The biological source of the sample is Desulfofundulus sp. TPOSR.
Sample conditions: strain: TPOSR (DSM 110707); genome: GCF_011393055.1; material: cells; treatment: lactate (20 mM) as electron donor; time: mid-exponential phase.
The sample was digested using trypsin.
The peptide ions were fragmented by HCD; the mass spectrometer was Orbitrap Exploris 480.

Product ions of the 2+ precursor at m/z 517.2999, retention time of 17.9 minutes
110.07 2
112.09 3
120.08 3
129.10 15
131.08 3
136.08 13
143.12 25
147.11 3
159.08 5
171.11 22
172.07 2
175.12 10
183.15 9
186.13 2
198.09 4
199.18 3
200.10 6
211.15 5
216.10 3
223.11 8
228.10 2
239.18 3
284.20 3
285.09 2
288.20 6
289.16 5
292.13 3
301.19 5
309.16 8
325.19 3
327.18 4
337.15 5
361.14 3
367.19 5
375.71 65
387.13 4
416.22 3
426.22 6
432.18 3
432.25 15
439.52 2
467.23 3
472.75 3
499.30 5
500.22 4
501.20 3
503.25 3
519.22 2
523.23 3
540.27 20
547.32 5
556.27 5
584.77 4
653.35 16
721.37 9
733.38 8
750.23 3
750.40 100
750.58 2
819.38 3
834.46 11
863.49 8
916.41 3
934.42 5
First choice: GILPLNHNR [70%]; else GLLPLNHNR [30%]
Neutral mass: 1032.585 Da
Labelled peaks (first sequence): 175.12 -> y1, 289.16 -> y2, 426.22 -> y3, 540.27 -> y4, 653.35 -> y5, 327.18 -> y5 2+, 750.40 -> y6, 375.71 -> y6 2+, 863.49 -> y7, 432.25 -> y7 2+, 171.11 -> b2, 284.20 -> b3, 523.23 -> y4-NH3, 733.38 -> y6-NH3, 367.19 -> y6-NH3 2+, 143.12 -> a2, 183.15 -> internal LP-CO, 211.15 -> internal LP, 325.19 -> internal PLN, 110.07 -> immonium H, 112.09 -> immonium R-NH3